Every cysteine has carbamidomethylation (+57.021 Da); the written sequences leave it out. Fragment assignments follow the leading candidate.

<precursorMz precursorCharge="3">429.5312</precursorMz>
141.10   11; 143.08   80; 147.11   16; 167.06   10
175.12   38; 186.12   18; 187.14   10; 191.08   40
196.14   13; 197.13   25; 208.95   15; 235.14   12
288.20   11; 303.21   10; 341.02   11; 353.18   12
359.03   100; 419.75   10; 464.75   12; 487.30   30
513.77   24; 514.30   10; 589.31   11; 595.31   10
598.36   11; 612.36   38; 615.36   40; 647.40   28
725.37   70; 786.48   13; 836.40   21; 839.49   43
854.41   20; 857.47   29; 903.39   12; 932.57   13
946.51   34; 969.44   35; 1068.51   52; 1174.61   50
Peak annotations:
175.12,y1
191.08,a2
725.37,y6
836.40,y7-H2O
854.41,y7
969.44,y8
1068.51,y9
Interpretation: SMVDEHGINER
Certainty: 99%
Mods: none | Formula: C51H83N17O20S | Calculated mass: 1285.5721 Da | Precursor error: -0.3 ppm | Share of listed intensity explained: 26% | Cleavages seen: 5 of 10 | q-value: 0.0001 | Measured neutral mass: 1285.572 Da | Order not shown by the fragments: S1-M2, H6-E10

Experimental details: Origin (species): Caenorhabditis elegans. Conditions of this sample: material: whole worm lysate, RNA bait pulldown; time: gravid adult; medium: NGM plates with E. coli HB101. Enzyme: trypsin. Spectra from Q Exactive. The peak lists were processed by MaxQuant, which moves fragments of known charge to their 1+ m/z.